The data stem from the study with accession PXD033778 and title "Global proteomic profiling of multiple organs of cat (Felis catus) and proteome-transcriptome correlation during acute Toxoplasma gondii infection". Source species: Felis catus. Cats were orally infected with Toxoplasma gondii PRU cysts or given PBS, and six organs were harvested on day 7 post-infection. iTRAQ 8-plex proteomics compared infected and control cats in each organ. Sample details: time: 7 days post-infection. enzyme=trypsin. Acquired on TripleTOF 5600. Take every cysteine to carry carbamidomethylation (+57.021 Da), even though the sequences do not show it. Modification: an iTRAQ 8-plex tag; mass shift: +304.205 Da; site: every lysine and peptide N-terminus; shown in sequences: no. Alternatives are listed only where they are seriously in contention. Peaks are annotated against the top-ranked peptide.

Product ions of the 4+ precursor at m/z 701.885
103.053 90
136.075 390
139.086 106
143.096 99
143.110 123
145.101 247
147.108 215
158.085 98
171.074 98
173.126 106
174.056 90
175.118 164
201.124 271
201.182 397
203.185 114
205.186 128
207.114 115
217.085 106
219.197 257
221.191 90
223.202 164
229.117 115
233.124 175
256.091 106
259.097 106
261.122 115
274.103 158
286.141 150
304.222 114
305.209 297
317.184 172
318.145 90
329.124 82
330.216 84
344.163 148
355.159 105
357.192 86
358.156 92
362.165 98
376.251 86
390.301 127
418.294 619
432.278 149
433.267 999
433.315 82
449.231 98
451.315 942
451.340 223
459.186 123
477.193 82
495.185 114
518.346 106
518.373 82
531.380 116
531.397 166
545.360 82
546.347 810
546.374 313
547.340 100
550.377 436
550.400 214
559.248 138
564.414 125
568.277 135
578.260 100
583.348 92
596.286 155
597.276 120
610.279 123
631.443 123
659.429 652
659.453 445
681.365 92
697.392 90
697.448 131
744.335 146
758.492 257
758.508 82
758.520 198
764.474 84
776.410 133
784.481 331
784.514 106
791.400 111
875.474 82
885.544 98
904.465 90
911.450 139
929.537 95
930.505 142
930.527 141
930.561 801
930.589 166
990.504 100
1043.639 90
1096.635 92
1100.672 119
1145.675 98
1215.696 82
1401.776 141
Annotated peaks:
451.315  y1 +K
550.377  y2 +V
697.448  y3 +F
784.481  y4 +S
885.544  y5 +T
433.267  b1 +Q
546.347  b2 +I
659.429  b3 +L
758.508  b4 +V
930.561  b6 +GD
1043.639  b7 +I
1100.672  b8 +G
1215.696  b9 +D
631.443  a3
697.392  p-H2O^4
256.091  internal-GDT-H2O
274.103  internal-GDT
477.193  internal-DPYT
136.075  imm. Y
305.209  cleaved tag
Match: QILVGDIGDTVEDPYTSFVK [0.99]
Modified residues: only the fixed ones
Intensity explained: 37%
Protein: ADF-H domain-containing protein (CFL2, A0ABI7WY90)
Observed mass: 2803.511 Da
Order taken from the database: G5-D6, T10-Y15